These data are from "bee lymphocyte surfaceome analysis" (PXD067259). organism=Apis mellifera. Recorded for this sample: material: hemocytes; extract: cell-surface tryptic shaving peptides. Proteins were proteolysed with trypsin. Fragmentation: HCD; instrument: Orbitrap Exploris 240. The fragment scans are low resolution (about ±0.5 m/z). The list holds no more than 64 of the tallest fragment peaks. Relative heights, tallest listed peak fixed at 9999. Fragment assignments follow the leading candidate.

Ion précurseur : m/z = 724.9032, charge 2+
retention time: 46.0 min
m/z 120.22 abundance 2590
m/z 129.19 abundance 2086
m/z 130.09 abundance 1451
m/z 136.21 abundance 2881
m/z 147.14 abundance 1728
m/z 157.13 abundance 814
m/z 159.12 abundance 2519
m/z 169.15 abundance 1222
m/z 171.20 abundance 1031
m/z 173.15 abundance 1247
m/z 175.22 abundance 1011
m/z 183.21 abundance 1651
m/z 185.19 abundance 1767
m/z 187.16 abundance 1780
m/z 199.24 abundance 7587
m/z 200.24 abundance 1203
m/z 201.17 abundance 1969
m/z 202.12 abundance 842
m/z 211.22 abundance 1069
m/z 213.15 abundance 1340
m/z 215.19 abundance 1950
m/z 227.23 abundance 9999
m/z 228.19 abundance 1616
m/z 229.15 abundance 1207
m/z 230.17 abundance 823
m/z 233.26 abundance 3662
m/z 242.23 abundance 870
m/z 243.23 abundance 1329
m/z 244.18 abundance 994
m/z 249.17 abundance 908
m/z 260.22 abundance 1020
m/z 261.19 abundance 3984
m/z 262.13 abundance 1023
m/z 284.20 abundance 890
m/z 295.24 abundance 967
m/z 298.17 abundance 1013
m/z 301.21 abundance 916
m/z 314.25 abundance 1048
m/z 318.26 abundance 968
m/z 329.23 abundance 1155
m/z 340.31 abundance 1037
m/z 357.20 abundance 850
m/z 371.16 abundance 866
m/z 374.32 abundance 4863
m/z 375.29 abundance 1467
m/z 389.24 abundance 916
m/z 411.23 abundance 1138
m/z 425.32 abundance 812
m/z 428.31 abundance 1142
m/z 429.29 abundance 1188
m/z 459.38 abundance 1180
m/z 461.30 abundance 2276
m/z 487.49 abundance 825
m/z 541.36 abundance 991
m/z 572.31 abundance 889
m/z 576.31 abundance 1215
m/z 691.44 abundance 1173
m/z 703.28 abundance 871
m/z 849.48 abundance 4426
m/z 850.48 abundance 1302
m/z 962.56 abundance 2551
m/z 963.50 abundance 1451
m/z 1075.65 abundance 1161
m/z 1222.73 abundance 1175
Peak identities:
| m/z | ion |
|---|---|
| 147.14 | y1 +K |
| 260.22 | y2 +I |
| 461.30 | y4 +SN |
| 576.31 | y5 +D |
| 691.44 | y6 +D |
| 849.48 | y8 +SA |
| 425.32 | y8^2 |
| 962.56 | y9 +L |
| 1222.73 | y11 +FL |
| 227.23 | b2 +IL |
| 487.49 | b4 +FL |
| 129.19 | y1-H2O |
| 242.23 | y2-H2O |
| 243.23 | y2-NH3 |
| 199.24 | a2 |
| 459.38 | a4 |
| 374.32 | y3 or b3 |
| 1075.65 | y10 or b10 |
| 120.22 | Imm-F |
| 850.48 | y8+i |
| 963.50 | y9+i |
Likeliest peptide: ILFLLSADDSNIK (0.98)
Monoisotopic mass: 1447.7922 Da | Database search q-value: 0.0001 | Protein match: NADH-ubiquinone oxidoreductase 75 kDa subunit, mitochondrial (Ndufs1, A0A7M6W5S3) | Protein positions: 550-562 | Taxon: Apis mellifera | Precursor neutral mass: 1447.792 Da